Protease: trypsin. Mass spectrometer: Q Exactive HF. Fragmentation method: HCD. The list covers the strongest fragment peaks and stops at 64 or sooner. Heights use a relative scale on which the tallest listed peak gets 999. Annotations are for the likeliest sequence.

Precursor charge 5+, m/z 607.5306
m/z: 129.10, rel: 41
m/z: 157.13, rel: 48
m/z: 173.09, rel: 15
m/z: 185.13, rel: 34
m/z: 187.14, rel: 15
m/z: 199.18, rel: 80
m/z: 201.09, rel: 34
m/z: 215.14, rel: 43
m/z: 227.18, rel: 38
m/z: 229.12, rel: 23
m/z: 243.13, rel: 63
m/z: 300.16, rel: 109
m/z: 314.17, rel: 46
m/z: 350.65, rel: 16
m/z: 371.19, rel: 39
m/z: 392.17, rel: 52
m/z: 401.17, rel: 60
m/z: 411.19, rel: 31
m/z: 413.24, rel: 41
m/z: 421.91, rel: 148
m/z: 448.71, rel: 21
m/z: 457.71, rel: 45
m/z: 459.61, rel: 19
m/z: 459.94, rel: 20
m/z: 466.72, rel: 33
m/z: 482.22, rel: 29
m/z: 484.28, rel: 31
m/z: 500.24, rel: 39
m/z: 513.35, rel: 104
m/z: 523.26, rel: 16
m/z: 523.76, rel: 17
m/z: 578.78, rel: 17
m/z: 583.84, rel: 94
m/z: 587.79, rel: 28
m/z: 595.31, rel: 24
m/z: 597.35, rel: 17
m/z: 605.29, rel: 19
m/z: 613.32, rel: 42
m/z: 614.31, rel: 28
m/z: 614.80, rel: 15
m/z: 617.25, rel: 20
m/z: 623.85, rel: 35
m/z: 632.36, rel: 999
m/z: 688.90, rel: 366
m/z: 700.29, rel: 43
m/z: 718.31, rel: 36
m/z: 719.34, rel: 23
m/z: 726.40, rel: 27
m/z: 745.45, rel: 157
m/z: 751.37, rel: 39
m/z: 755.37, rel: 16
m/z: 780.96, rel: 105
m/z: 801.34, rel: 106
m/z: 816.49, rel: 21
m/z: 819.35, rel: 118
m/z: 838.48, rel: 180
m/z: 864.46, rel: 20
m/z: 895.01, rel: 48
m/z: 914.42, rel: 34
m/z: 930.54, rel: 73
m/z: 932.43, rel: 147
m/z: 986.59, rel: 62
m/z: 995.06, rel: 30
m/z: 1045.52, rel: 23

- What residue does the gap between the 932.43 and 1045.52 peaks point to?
  The difference is 113.09, which corresponds to leucine or isoleucine (L/I), residue mass 113.08.

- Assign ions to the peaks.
  513.35 y4 | 583.84 y10(2+) | 632.36 y11(2+) +P | 421.91 y11(3+) | 688.90 y12(2+) +L | 459.61 y12(3+) | 745.45 y13(2+) +I | 780.96 y14(2+) +A | 838.48 y15(2+) +D | 895.01 y16(2+) +L | 930.54 y17(2+) +A | 995.06 y18(2+) +E | 617.25 b7 | 718.31 b8 +T | 819.35 b9 +T | 932.43 b10 +L | 466.72 b10(2+) | 1045.52 b11 +L | 523.26 b11(2+) | 587.79 b12(2+) +E | 623.85 y11-17(2+) | 700.29 b8-18 | 350.65 b8-18(2+) | 801.34 b9-18 | 401.17 b9-18(2+) | 914.42 b10-18 | 457.71 b10-18(2+) | 578.78 b12-18(2+) | 157.13 internal AL-28 | 173.09 internal EA-28 | 185.13 internal AL | 187.14 internal TL-28 | 199.18 internal LL-28 | 201.09 internal EA | 215.14 internal TL | 227.18 internal LL | 229.12 internal LD | 243.13 internal LE | 300.16 internal ALD | 314.17 internal LEA | 371.19 internal ALDA | 413.24 internal LDAI | 459.94 y12(3+) M+1 | 523.76 b11(2+) M+1

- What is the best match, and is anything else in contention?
  KDGN(+0.98)GSGTTLLEALDAILPPSRPTDKPLR [probable, 90%]

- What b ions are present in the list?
  b7, b8, b9, b10, b11 and b12.

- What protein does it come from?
  Elongation factor 1-alpha (F2P81_023080, A0A6A4RWJ6), residues 219 to 247 (not unique: other genes encoding it, 1).

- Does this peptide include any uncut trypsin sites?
  No cut occurred after K1, so the count is 1.